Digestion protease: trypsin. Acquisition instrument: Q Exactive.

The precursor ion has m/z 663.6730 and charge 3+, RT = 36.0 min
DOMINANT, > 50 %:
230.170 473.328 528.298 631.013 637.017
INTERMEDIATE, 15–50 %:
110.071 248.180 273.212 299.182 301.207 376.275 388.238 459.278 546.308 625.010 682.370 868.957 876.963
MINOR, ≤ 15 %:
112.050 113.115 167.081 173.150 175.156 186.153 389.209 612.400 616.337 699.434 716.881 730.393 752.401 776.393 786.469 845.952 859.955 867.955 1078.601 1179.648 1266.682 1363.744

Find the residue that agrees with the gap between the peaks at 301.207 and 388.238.
The two peaks differ by 87.031; this matches serine (S), residue mass 87.032.

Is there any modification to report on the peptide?
Yes. The peptide carries the following: a TMT 6/10/11-plex tag on the N-terminus, phosphorylation on S4 and a TMT 6/10/11-plex tag on K15.

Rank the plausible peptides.
[TMT6plex]-ASAS[Phospho]PSTSSTSSRPK[TMT6plex]
Certainty: 0.95

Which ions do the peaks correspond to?
230.17 whole tag
273.21 a1
301.21 b1
376.28 y1
388.24 b2
459.28 b3
473.33 y2
528.30 b4-H3PO4
612.40 y3-NH3
631.01 precursor-H3PO4^3+
682.37 y11^2+
699.43 y4-NH3
716.88 y12-H3PO4^2+
752.40 y13-H3PO4^2+
786.47 y5-NH3
1078.60 y8
1179.65 y9
1266.68 y10
1363.74 y11

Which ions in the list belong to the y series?
y1, y2, y8, y9, y10 and y11.

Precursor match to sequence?
Error -0.5 ppm vs. calculated m/z 663.6733.

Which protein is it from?
Phosphatase and actin regulator 2 (PHACTR2, O75167), residues 234 to 248.